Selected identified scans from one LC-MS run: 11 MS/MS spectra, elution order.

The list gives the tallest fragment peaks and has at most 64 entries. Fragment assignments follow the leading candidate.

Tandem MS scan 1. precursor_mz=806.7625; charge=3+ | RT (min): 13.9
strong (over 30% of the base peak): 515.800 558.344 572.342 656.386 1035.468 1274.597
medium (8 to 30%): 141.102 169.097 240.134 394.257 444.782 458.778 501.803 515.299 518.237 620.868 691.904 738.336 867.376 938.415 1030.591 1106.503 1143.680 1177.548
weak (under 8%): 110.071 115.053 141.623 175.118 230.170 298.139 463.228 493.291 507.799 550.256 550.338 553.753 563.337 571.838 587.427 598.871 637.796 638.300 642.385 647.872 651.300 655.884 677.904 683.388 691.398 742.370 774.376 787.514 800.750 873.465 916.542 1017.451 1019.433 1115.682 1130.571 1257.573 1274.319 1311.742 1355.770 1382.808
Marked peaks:
y1 +R	175.118
y4 +SNS	463.228
y5 +S	550.256
y6 +T	651.300
y7 +S	738.336
y8 +E	867.376
y9 +A	938.415
y10 +P	1035.468
y10(2+)	518.237
y11 +A	1106.503
y11(2+)	553.753
y12 +A	1177.548
y13 +P	1274.597
y13(2+)	637.796
b1 +(+229.16)-K(+229.16)	587.427
b3 +AE	787.514
b3(2+)	394.257
b4 +E	916.542
b4(2+)	458.778
b5 +N	1030.591
b5(2+)	515.800
b6 +L	1143.680
b6(2+)	572.342
b7(2+) +P	620.868
b8(2+) +A	656.386
b9 +A	1382.808
b9(2+)	691.904
y10-18	1017.451
y13-17	1257.573
b6-18(2+)	563.337
b8-17(2+)	647.872
b9-17(2+)	683.388
a6	1115.682
prec-17(3+)	800.750
PA-28 internal	141.102
PA internal	169.097
PAA internal	240.134
PAE internal	298.139
intact tag	230.170
y13(2+) iso1	638.300
Best match: (+229.16)-K(+229.16)AEENLPAAPAESTSSNSR picked at isotope +1 (99%)
Modified residues: a TMT 6/10/11-plex tag on the N-terminus and a TMT 6/10/11-plex tag on K1; Backbone bonds with an ion: 15 of 18; Precursor neutral mass: 2417.266 Da (M+1 peak)

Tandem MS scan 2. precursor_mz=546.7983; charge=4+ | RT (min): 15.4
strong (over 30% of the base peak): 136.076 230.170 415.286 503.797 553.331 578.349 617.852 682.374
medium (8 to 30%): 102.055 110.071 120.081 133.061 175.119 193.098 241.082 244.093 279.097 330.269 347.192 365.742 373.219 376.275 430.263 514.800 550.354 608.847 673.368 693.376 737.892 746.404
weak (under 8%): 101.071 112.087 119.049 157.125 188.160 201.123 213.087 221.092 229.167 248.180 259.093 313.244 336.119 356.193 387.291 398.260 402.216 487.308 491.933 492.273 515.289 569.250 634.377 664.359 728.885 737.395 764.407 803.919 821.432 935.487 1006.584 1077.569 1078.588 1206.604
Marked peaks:
y1 +R	175.119
y3 +PT	373.219
y4(2+) +K(+229.16)	365.742
y5(2+) +E	430.263
y6 +F	1006.584
y6(2+)	503.797
y7(2+) +V	553.331
y8(2+) +E	617.852
y9(2+) +E	682.374
y10(2+) +Q	746.404
y11(2+) +D	803.919
b2 +K(+229.16)G	415.286
b3 +Y	578.349
b4 +D	693.376
b4(2+)	347.192
b5 +Q	821.432
y3-17	356.193
y8-18(2+)	608.847
y9-18(2+)	673.368
y10-18(2+)	737.395
y10-17(2+)	737.892
b2-17	398.260
b5-18(2+)	402.216
a1	330.269
a2	387.291
a3	550.354
GY-28 internal	193.098
GY internal	221.092
EE-18 internal	241.082
DQ internal	244.093
EE internal	259.093
YD internal	279.097
GYD internal	336.119
EK(+229.16) internal	487.308
FEK(+229.16) internal	634.377
imm. Q	101.071
imm. E	102.055
imm. R-17	112.087
imm. F	120.081
imm. Y	136.076
intact tag	230.170
Best match: K(+229.16)GYDQEEVFEK(+229.16)PTR (99%)
Modified residues: a TMT 6/10/11-plex tag on K1 and a TMT 6/10/11-plex tag on K11; Backbone bonds with an ion: 11 of 13; Precursor neutral mass: 2183.164 Da

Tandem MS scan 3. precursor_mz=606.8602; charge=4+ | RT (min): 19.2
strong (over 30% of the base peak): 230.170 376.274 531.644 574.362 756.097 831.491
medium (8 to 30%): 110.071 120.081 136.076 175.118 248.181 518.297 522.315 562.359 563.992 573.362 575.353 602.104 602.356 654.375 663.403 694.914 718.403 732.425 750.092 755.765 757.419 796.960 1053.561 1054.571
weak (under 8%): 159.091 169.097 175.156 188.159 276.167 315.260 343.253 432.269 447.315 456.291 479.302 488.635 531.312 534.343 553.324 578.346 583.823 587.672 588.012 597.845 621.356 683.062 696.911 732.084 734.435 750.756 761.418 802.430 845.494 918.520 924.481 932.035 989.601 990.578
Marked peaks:
y1 +K(+229.16)	376.274
y2 +W	562.359
y3 +T	663.403
y4 +A	734.435
y5 +P	831.491
y8(2+) +K(+229.16)AE	694.914
y12(3+)	683.062
b3(2+) +(+229.16)-FK(+229.16)E	432.269
b5(2+) +GD	518.297
b7(3+) +K(+229.16)A	488.635
b8(2+) +E	796.960
b8(3+)	531.644
b9(2+) +P	845.494
b9(3+)	563.992
b10(3+) +A	587.672
b11(3+) +T	621.356
prec-18(4+)	602.104
prec-17(4+)	602.356
imm. F	120.081
imm. W	159.091
intact tag	230.170
Best match: (+229.16)-FK(+229.16)EGDK(+229.16)AEPATWK(+229.16) picked at isotope +1 (99%)
Modified residues: a TMT 6/10/11-plex tag on the N-terminus, a TMT 6/10/11-plex tag on K2, a TMT 6/10/11-plex tag on K6 and a TMT 6/10/11-plex tag on K13; Backbone bonds with an ion: 9 of 12; Precursor neutral mass: 2423.412 Da (M+1 peak)

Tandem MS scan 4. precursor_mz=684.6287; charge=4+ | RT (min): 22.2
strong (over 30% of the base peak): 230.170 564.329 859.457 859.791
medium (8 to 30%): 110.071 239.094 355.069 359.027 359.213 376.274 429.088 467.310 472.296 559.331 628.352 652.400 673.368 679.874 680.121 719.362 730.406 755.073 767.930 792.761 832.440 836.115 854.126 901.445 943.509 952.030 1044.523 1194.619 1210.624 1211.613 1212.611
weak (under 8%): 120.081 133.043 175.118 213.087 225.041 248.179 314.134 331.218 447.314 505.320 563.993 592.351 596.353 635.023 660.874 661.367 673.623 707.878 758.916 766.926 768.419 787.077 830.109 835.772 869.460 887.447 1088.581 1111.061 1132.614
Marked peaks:
y1 +K(+229.16)	376.274
y2 +E	505.320
y4(2+) +AK(+229.16)	467.310
y6(2+) +EE	596.353
y7(2+) +E	660.874
y10(3+) +TLR	564.329
y12(2+) +PD	952.030
y12(3+)	635.023
y14(2+) +C(+57.02)L	1088.581
y15(3+) +S	755.073
y16(3+) +I	792.761
b1 +(+229.16)-E	359.213
b2 +I	472.296
b3 +S	559.331
b4 +C(+57.02)	719.362
b5 +L	832.440
b7 +PD	1044.523
b10(2+) +TLR	707.878
b13(2+) +EEE	901.445
b16(3+) +AK(+229.16)E	787.077
y8-17(2+)	730.406
y12-17(2+)	943.509
a1	331.218
prec-18(4+)	679.874
prec-17(4+)	680.121
PD internal	213.087
PDT internal	314.134
imm. C(cam)	133.043
intact tag	230.170
Best match: (+229.16)-EISC(+57.02)LPDTLREEEAK(+229.16)EK(+229.16) picked at isotope +1 (99%)
Modified residues: a TMT 6/10/11-plex tag on the N-terminus, carbamidomethylation on C4, a TMT 6/10/11-plex tag on K15 and a TMT 6/10/11-plex tag on K17; Backbone bonds with an ion: 11 of 16; Precursor neutral mass: 2734.486 Da (M+1 peak)

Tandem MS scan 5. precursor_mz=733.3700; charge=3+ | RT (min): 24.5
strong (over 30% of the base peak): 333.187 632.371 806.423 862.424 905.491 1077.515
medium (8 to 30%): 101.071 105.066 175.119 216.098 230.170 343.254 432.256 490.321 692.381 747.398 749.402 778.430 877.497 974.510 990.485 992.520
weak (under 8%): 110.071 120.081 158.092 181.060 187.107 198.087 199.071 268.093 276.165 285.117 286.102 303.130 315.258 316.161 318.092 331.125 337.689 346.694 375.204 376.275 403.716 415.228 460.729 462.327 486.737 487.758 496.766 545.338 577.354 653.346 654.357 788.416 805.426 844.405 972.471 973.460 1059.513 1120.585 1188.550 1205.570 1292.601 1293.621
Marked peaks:
y1 +R	175.119
y2 +T	276.165
y3 +G	333.187
y4 +V	432.256
y5 +I	545.338
y6 +S	632.371
y7 +D	747.398
y8 +D	862.424
y9 +Q	990.485
y10 +S	1077.515
y11 +Q	1205.570
y12 +S	1292.601
b1 +(+229.16)-L	343.254
b2 +F	490.321
b3 +S	577.354
b4 +D	692.381
b5 +G	749.402
b6 +G	806.423
b7 +V	905.491
b8 +S	992.520
b9 +Q	1120.585
y1-17	158.092
y3-17	316.161
y4-17	415.228
y9-18	972.471
y9-17	973.460
y9-18(2+)	486.737
y10-18	1059.513
y11-17	1188.550
b6-18	788.416
b8-18	974.510
a1	315.258
a2	462.327
a6	778.430
a7	877.497
VS internal	187.107
SQ-18 internal	198.087
SQ internal	216.098
SQS-18 internal	285.117
SQS internal	303.130
DDS internal	318.092
SQD internal	331.125
imm. Q	101.071
imm. F	120.081
intact tag	230.170
Best match: (+229.16)-LFSDGGVSQSQDDSIVGTR picked at isotope +1 (99%)
Modified residues: a TMT 6/10/11-plex tag on the N-terminus; Backbone bonds with an ion: 18 of 18; Precursor neutral mass: 2197.088 Da (M+1 peak)

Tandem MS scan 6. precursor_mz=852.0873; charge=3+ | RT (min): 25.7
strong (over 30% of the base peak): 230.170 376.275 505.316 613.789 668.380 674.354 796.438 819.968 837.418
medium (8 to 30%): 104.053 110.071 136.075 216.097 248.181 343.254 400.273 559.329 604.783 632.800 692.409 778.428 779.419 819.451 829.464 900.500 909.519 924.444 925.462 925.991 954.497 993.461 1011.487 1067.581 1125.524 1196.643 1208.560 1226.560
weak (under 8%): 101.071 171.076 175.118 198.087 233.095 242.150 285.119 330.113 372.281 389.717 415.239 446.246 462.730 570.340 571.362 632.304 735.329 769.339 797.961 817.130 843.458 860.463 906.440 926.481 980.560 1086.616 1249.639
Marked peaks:
y1 +K(+229.16)	376.275
y2 +E	505.316
y3 +Y	668.380
y4 +Q	796.438
y5 +I	909.519
y6 +A	980.560
y7 +S	1067.581
y8 +E	1196.643
b2 +(+229.16)-DT	446.246
b3 +L	559.329
b4 +D	674.354
b5 +Y	837.418
b6 +S	924.444
b7 +S	1011.487
b8 +N	1125.524
b9 +T	1226.560
y4-18	778.428
y4-17	779.419
y4-18(2+)	389.717
b6-18	906.440
b7-18	993.461
b9-18	1208.560
NT-18 internal	198.087
NT internal	216.097
TM internal	233.095
IQ internal	242.150
imm. Q	101.071
imm. M	104.053
imm. Y	136.075
intact tag	230.170
Best match: (+229.16)-DTLDYSSNTMESAIQYEK(+229.16) picked at isotope +1 (99%)
Modified residues: a TMT 6/10/11-plex tag on the N-terminus and a TMT 6/10/11-plex tag on K18; Backbone bonds with an ion: 16 of 17; Precursor neutral mass: 2553.240 Da (M+1 peak)

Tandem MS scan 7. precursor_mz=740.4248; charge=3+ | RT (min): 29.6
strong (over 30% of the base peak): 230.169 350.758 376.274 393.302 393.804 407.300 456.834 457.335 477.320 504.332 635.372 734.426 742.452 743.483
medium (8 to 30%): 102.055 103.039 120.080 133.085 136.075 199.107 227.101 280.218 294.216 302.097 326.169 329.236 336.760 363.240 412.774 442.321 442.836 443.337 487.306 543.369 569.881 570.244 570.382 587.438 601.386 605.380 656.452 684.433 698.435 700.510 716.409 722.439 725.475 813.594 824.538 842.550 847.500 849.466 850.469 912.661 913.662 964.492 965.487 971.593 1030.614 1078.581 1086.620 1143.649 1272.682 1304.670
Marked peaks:
y1 +K(+229.16)	376.274
y2 +T	477.320
y3 +Q	605.380
y4 +E	734.426
y5 +I	847.500
b1 +(+229.16)-V	329.236
b2 +L	442.321
b3 +T	543.369
b4 +L	656.452
b5 +S	743.483
b6 +V	842.550
b7 +E	971.593
b8 +D	1086.620
b9 +G	1143.649
b10 +E	1272.682
y4-18	716.409
b5-18	725.475
b6-18	824.538
EDG internal	302.097
imm. E	102.055
intact tag	230.169
Best match: (+229.16)-VLTLSVEDGEVIEQTK(+229.16) picked at isotope +1 (99%)
Modified residues: a TMT 6/10/11-plex tag on the N-terminus and a TMT 6/10/11-plex tag on K16; Backbone bonds with an ion: 15 of 15; Precursor neutral mass: 2218.253 Da (M+1 peak)

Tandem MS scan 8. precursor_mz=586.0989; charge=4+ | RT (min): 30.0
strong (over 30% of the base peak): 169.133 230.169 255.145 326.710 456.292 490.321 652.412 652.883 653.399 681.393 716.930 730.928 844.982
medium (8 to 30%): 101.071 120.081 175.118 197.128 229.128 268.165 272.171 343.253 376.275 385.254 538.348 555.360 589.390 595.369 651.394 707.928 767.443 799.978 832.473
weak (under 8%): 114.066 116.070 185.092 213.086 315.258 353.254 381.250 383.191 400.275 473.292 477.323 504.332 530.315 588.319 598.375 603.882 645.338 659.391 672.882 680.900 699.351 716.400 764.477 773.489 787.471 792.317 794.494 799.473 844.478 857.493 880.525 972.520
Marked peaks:
y1 +R	175.118
y2 +P	272.171
y3 +I	385.254
y4 +A	456.292
y5 +V	555.360
y6 +P	652.412
y6(2+)	326.710
y7 +D	767.443
y8 +L	880.525
b1 +(+229.16)-L	343.253
b2 +F	490.321
b3 +V	589.390
b5 +QD	832.473
b6(2+) +K(+229.16)	595.369
b7(2+) +D	652.883
b8(2+) +G	681.393
b9(2+) +V	730.928
b10(2+) +L	787.471
b11(2+) +D	844.982
y2-17	255.145
b8-17(2+)	672.882
a1	315.258
PV-28 internal	169.133
DP-28 internal	185.092
PV internal	197.128
DP internal	213.086
PVA internal	268.165
PVAI internal	381.250
DPVA internal	383.191
DK(+229.16) internal	473.292
K(+229.16)DG internal	530.315
DK(+229.16)D internal	588.319
DK(+229.16)DG internal	645.338
imm. Q	101.071
imm. F	120.081
intact tag	230.169
Best match: (+229.16)-LFVQDK(+229.16)DGVLDPVAIPR picked at isotope +1 (99%)
Modified residues: a TMT 6/10/11-plex tag on the N-terminus and a TMT 6/10/11-plex tag on K6; Backbone bonds with an ion: 15 of 16; Precursor neutral mass: 2340.366 Da (M+1 peak)

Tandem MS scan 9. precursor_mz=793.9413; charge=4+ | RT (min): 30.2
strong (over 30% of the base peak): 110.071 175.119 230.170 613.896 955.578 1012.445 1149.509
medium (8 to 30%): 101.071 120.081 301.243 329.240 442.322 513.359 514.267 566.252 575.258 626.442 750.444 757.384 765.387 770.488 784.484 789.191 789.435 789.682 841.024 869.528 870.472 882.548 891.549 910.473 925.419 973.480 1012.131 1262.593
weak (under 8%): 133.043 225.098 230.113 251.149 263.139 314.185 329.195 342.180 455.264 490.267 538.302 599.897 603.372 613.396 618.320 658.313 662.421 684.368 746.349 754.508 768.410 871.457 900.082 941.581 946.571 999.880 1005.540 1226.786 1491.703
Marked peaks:
y1 +R	175.119
y5	618.320
y6 +F	765.387
y7 +C(+57.02)	925.419
y8 +S	1012.445
y9 +H	1149.509
y9(2+)	575.258
y10 +L	1262.593
y12 +TQ	1491.703
y12(2+)	746.349
y16(2+)	973.480
y17(3+) +K(+229.16)	768.410
b1 +(+229.16)-V	329.240
b2 +L	442.322
b3 +A	513.359
b4 +L	626.442
b5 +Q	754.508
b6 +D	869.528
b7 +K(+229.16)	1226.786
b7(2+)	613.896
b8(2+) +P	662.421
b10(2+) +PF	784.484
b11(2+) +L	841.024
b12(2+) +T	891.549
b13(2+) +Q	955.578
b22(3+)	999.880
y9-18(2+)	566.252
b12-18(2+)	882.548
b13-18(2+)	946.571
a1	301.243
prec-18(4+)	789.191
prec-17(4+)	789.435
HS internal	225.098
TQ internal	230.113
LH internal	251.149
PPF internal	342.180
PPFL internal	455.264
FLTQ internal	490.267
PPFLTQ internal	684.368
imm. Q	101.071
imm. H	110.071
imm. F	120.081
imm. C(cam)	133.043
intact tag	230.170
prec-17(4+) iso1	789.682
Best match: (+229.16)-VLALQDK(+229.16)PPFLTQLHSC(+57.02)FQTVDR picked at isotope +1 (99%)
Modified residues: a TMT 6/10/11-plex tag on the N-terminus, a TMT 6/10/11-plex tag on K7 and carbamidomethylation on C17; Backbone bonds with an ion: 18 of 22; Precursor neutral mass: 3171.736 Da (M+1 peak)

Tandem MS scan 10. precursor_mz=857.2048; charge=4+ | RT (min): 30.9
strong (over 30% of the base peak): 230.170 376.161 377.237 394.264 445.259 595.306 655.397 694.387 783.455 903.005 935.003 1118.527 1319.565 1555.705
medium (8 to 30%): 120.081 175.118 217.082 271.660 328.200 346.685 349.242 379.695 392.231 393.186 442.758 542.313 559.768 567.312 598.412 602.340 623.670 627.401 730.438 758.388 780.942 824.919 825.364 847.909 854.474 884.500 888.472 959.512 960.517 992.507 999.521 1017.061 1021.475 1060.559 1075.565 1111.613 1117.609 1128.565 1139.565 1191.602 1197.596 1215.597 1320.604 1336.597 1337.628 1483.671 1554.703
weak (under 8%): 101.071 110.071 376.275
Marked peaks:
y1 +R	175.118
y6	758.388
y6(2+)	379.695
y9 +PFH	1139.565
y14(2+)	935.003
y14(3+)	623.670
y15(2+) +D	992.507
b2 +(+229.16)-TN	445.259
b3 +P	542.313
b4 +L	655.397
b5 +Q	783.455
b6 +T	884.500
b7 +D	999.521
b8 +E	1128.565
b9 +S	1215.597
y6-64	694.387
y9-64	1075.565
y14-64(2+)	903.005
y15-64(2+)	960.517
b9-18	1197.596
a4	627.401
PFGAK(+229.16) internal	730.438
imm. Q	101.071
imm. H	110.071
imm. F	120.081
intact tag	230.170
Best match: (+229.16)-TNPLQTDESLLDPFGAK(+229.16)PFHPPELM(+15.99)R picked at isotope +1 (90%)
Modified residues: a TMT 6/10/11-plex tag on the N-terminus, a TMT 6/10/11-plex tag on K17 and oxidation on M25; Backbone bonds with an ion: 13 of 25; Precursor neutral mass: 3424.790 Da (M+1 peak)

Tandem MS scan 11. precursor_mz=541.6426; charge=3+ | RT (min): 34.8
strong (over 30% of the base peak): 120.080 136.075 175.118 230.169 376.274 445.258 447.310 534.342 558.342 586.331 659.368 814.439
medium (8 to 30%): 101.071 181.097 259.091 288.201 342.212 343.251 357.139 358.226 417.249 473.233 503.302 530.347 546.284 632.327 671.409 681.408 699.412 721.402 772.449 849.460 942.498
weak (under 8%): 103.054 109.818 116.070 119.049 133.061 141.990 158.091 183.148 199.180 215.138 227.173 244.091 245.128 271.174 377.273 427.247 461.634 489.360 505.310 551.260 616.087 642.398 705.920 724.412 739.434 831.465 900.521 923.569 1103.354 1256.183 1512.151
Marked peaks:
y1 +R	175.118
y2 +I	288.201
y4 +EE	546.284
y5 +L	659.368
y6 +L	772.449
b2 +(+229.16)-GA	358.226
b3 +S	445.258
b4 +L	558.342
b5 +Y	721.402
b6 +Q	849.460
y1-17	158.091
y2-17	271.174
b3-18	427.247
a4	530.347
LL-28 internal	199.180
LL internal	227.173
EE internal	259.091
imm. Q	101.071
imm. Y	136.075
intact tag	230.169
Best match: (+229.16)-GASLYQLLEEIR picked at isotope +2 (90%)
Modified residues: a TMT 6/10/11-plex tag on the N-terminus; Backbone bonds with an ion: 9 of 11; Precursor neutral mass: 1621.906 Da (M+2 peak)

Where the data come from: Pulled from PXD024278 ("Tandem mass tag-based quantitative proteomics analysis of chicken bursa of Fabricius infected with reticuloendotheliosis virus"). organism=Gallus gallus. Recorded for this sample: strain: specific-pathogen-free chicken; material: bursa of Fabricius; fraction: 5. Proteins were proteolysed with trypsin. Note that the data were acquired on Q Exactive Plus with HCD fragmentation.